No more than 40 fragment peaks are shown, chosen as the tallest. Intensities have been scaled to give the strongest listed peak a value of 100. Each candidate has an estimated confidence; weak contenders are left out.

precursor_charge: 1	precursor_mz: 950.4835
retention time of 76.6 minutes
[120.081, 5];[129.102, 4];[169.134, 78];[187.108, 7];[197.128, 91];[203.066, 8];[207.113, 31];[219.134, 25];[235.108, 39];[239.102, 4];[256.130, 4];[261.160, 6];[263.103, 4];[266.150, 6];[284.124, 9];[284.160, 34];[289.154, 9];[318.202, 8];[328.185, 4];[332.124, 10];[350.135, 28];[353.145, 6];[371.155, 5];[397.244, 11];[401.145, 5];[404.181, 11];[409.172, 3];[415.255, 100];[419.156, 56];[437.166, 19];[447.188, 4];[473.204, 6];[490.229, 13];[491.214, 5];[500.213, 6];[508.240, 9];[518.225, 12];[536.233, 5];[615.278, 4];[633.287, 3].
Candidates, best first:
  SFDSVPVSL, 99%
Error: +0.6 ppm
Intensity explained: 84%
Bond coverage: 6 of 8
Source protein: Rap guanine nucleotide exchange factor 2 (RAPGEF2, Q9Y4G8)
Taxon: Homo sapiens
Measured neutral mass: 949.476 Da
Peak annotations:
* 120.081 = Imm-F
* 169.134 = int(VP-CO)
* 187.108 = int(SV)
* 197.128 = int(VP)
* 203.066 = int(DS)
* 207.113 = a(2)
* 219.134 = y(2)
* 235.108 = b(2)
* 263.103 = int(FD)
* 266.150 = int(SVP-H2O)
* 284.160 = int(SVP)
* 318.202 = y(3)
* 350.135 = b(3)
* 397.244 = y(4)-H2O
* 409.172 = a(4)
* 415.255 = y(4)
* 419.156 = b(4)-H2O
* 437.166 = b(4)
* 508.240 = a(5)
* 518.225 = b(5)-H2O
* 536.233 = b(5)
* 615.278 = b(6)-H2O
* 633.287 = b(6)

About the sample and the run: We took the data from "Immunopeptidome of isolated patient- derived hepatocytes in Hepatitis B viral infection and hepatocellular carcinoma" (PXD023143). The sample was prepared from Homo sapiens. Sample conditions: extract: HLA-I bound peptides (immunoprecipitation). Data were acquired on peptides that had not been treated with a protease. Which instrument and fragmentation? Orbitrap Fusion Lumos and HCD.